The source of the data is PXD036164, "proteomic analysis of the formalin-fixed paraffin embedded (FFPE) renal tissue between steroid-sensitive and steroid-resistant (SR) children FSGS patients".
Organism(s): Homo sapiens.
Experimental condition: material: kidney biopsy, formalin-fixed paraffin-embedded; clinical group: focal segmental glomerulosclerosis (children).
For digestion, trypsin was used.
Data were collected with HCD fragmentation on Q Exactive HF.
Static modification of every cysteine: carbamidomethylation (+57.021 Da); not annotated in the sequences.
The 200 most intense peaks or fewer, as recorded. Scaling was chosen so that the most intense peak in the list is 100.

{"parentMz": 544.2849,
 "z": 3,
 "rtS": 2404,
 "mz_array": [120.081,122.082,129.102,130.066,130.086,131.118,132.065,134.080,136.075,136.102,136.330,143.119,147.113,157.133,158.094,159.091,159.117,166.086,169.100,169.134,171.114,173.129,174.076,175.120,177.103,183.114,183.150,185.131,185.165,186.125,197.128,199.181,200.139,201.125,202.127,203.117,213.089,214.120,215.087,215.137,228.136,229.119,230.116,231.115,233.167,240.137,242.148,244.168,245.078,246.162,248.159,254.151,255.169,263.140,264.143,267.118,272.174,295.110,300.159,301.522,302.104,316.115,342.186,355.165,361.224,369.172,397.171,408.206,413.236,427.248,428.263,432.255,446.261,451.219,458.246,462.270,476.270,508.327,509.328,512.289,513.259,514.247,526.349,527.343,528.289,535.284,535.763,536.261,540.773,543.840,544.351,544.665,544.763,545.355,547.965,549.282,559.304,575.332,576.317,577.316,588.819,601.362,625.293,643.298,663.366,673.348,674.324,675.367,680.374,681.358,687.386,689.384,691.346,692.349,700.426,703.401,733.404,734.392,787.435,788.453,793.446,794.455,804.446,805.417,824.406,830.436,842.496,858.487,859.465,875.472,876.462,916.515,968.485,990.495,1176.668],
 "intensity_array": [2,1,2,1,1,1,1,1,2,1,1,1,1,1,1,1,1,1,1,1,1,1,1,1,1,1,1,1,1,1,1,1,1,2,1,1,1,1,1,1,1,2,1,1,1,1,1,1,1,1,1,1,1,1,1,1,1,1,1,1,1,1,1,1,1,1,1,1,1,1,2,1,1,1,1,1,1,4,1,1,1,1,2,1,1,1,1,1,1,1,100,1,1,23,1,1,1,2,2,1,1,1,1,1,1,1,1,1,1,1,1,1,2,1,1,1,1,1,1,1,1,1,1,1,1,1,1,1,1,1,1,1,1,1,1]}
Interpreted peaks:
175.12  y1 +R
361.22  y3 +SV
462.27  y4 +T
576.32  y5 +N
691.35  y6 +D
875.47  y8 +AI
245.08  b2 +ED
316.12  b3 +A
643.30  b6 +VEV
158.09  y1-17
674.32  y6-17
397.17  b4-18
625.29  b6-18
577.32  y5 isotope
692.35  y6 isotope
Sequence: EDAVEVLAIDNTSVR
Estimated probability: 90%
Close rivals: none found
PTMs: none
Molecular formula: C68H115N19O27
Calculated monoisotopic mass: 1629.8210 Da
Precursor error: +7.3 ppm
Share of listed intensity explained: 6%
Backbone bonds with an ion: 9 of 14
Source protein: Methylmalonyl-CoA mutase, mitochondrial (MMUT, P22033)
Position in protein: 497-511
Order not fixed by the main ion series: E1-D2, V4-V6, A8-I9, S13-V14